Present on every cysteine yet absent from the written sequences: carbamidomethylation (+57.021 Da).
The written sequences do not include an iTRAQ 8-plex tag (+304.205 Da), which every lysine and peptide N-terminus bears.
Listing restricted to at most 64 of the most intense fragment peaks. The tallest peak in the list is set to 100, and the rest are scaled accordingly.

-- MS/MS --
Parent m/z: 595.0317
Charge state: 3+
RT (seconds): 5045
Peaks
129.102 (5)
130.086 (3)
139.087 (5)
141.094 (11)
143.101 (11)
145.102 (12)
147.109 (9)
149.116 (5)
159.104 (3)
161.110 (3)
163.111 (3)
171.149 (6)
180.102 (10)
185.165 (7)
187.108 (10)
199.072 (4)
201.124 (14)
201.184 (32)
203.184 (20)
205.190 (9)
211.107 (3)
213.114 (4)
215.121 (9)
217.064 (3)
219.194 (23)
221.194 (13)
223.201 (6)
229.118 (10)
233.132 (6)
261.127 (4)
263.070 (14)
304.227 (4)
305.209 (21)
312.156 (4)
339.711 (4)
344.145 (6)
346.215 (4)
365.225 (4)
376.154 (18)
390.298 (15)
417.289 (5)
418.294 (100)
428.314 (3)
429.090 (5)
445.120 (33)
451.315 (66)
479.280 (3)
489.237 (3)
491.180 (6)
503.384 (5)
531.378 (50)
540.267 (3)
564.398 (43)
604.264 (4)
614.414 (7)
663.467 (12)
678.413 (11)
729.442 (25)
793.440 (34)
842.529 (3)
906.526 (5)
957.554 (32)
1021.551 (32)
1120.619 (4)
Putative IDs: {"ILM[Oxidation]DLDVVLK": "almost certain"}
Modifications: oxidation on M3
Monoisotopic mass: 1782.0786 Da
Precursor mass error: -3.0 ppm
Intensity explained: 64%
Cleavages seen: 9 of 9
Source protein: Dual specificity mitogen-activated protein kinase kinase 7 (Map2k7, Q4KSH7)
Position in protein: 163-172
Precursor neutral mass: 1782.073 Da
Residues the ladder does not order: none
What each peak is:
int DL-CO 201.12
int DL 229.12
int LM[Oxidation]-CO 233.13
int LM[Oxidation] 261.13
int M[Oxidation]D 263.07
whole tag 305.21
int DLD 344.15
int LM[Oxidation]D 376.15
a1 390.30
b1 418.29
y1 451.32
int LM[Oxidation]DL 489.24
int M[Oxidation]DLD 491.18
a2 503.38
b2 531.38
y2 564.40
b3-CH4SO 614.41
y3 663.47
b3 678.41
b4-CH4SO 729.44
b4 793.44
b5-CH4SO 842.53
b5 906.53
b6-CH4SO 957.55
b6 1021.55
b7 1120.62

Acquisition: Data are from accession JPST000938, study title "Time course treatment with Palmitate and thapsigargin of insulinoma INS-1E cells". The sample was obtained from Rattus rattus. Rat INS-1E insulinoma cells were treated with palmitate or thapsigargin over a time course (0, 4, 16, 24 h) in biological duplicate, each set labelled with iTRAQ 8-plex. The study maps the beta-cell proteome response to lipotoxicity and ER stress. Digestion enzyme: trypsin. Fragmentation was carried out by HCD, with LTQ Orbitrap Velos as the instrument.